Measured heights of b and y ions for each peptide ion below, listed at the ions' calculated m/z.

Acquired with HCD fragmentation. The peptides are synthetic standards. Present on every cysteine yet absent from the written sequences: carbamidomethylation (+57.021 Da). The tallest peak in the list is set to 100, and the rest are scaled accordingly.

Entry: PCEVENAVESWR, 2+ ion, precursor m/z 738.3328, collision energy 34
175.119	81	y(1)+
258.091	65	b(2)+
361.198	6	y(2)+
387.133	69	b(3)+
448.230	32	y(3)+
486.202	57	b(4)+
577.273	26	y(4)+
615.244	9	b(5)+
676.341	31	y(5)+
747.378	38	y(6)+
861.421	55	y(7)+
990.464	100	y(8)+
1089.532	73	y(9)+
1218.575	75	y(10)+
1378.606	53	y(11)+

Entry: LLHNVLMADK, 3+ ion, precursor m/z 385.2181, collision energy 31
147.113	42	y(1)+
227.175	2	b(2)+
232.612	1	y(4)++
239.642	3	b(4)++
262.140	38	y(2)+
289.154	1	y(5)++
289.176	2	b(5)++
333.177	48	y(3)+
345.719	1	b(6)++
364.234	10	b(3)+
411.239	2	b(7)++
464.217	100	y(4)+
478.277	20	b(4)+
520.781	4	y(9)++
577.301	15	y(5)+
577.346	51	b(5)+
676.370	3	y(6)+
690.430	9	b(6)+
790.413	7	y(7)+
927.472	1	y(8)+

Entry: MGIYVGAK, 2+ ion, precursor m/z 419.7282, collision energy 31
147.113	14	y(1)+
189.069	27	b(2)+
218.150	7	y(2)+
275.171	29	y(3)+
302.153	5	b(3)+
325.697	2	y(6)++
354.208	1	y(7)++
374.240	25	y(4)+
465.217	1	b(4)+
537.303	45	y(5)+
621.307	1	b(6)+
650.387	17	y(6)+
692.344	1	b(7)+
707.409	100	y(7)+

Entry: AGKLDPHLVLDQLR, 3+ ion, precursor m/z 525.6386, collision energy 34
129.066	6	b(2)+
175.119	29	y(1)+
257.161	8	b(3)+
360.195	21	b(7)++
370.245	11	b(4)+
416.262	31	y(3)+
416.737	5	b(8)++
485.272	79	b(5)+
497.296	42	y(8)++
531.289	14	y(4)+
545.822	49	y(9)++
582.325	7	b(6)+
644.373	55	y(5)+
659.878	4	y(11)++
719.383	10	b(7)+
723.925	3	y(12)++
743.441	98	y(6)+
752.436	4	y(13)++
856.525	100	y(7)+
993.584	8	y(8)+
1090.637	10	y(9)+

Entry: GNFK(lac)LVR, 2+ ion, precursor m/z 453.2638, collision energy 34
172.072	31	b(2)+
175.119	64	y(1)+
274.187	38	y(2)+
319.140	12	b(3)+
367.732	7	y(5)++
387.271	100	y(3)+
587.388	75	y(4)+
734.456	54	y(5)+

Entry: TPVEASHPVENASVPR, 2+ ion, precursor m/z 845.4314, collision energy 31
175.119	9	y(1)+
199.108	10	b(2)+
272.172	30	y(2)+
298.176	10	b(3)+
371.240	3	y(3)+
410.203	1	b(8)++
427.219	15	b(4)+
458.272	3	y(4)+
484.762	3	y(9)++
498.256	18	b(5)+
529.309	5	y(5)+
553.291	8	y(10)++
585.288	10	b(6)+
596.807	2	y(11)++
616.799	1	b(12)++
632.326	10	y(12)++
643.352	5	y(6)+
660.315	1	b(13)++
696.847	6	y(13)++
722.347	18	b(7)+
746.381	11	y(14)++
772.395	5	y(7)+
794.908	12	y(15)++
819.400	2	b(8)+
871.463	3	y(8)+
918.468	1	b(9)+
968.516	100	y(9)+
1047.510	1	b(10)+
1105.575	21	y(10)+
1192.607	19	y(11)+
1232.591	1	b(12)+
1263.644	13	y(12)+
1319.623	4	b(13)+
1392.687	11	y(13)+
1418.691	3	b(14)+
1491.755	3	y(14)+
1515.744	1	b(15)+
1588.808	1	y(15)+

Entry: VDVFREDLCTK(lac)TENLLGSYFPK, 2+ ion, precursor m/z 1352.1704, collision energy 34
147.113	19	y(1)+
244.166	100	y(2)+
314.171	3	b(3)+
391.234	32	y(3)+
554.297	6	y(4)+
617.341	5	b(5)+
641.329	6	y(5)+
698.351	17	y(6)+
746.383	5	b(6)+
811.435	9	y(7)+
861.410	27	b(7)+
974.494	19	b(8)+
1032.009	3	b(17)++
1038.562	4	y(9)+
1167.604	4	y(10)+
1268.652	5	y(11)+

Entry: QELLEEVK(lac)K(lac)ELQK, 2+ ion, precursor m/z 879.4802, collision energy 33
147.113	24	y(1)+
258.108	100	b(2)+
275.171	25	y(2)+
371.193	96	b(3)+
388.255	33	y(3)+
459.269	3	y(6)++
484.277	12	b(4)+
508.803	2	y(7)++
517.298	55	y(4)+
613.319	7	b(5)+
694.388	13	y(10)++
717.414	81	y(5)+
742.362	7	b(6)+
806.427	24	b(12)++
841.430	29	b(7)+
917.530	90	y(6)+
1016.599	64	y(7)+
1041.546	4	b(8)+
1145.641	80	y(8)+
1241.662	4	b(9)+
1274.684	99	y(9)+
1387.768	51	y(10)+
1500.852	28	y(11)+
1611.848	3	b(12)+
1629.895	3	y(12)+

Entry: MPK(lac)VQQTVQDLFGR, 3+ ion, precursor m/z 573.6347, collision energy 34
175.119	30	y(1)+
232.140	12	y(2)+
328.675	8	b(5)++
379.209	19	y(3)+
429.217	21	b(3)+
443.229	9	b(7)++
492.293	40	y(4)+
528.285	30	b(4)+
607.320	46	y(5)+
656.344	33	b(5)+
735.378	100	y(6)+
784.402	9	b(6)+
834.447	25	y(7)+
885.450	8	b(7)+
935.495	8	y(8)+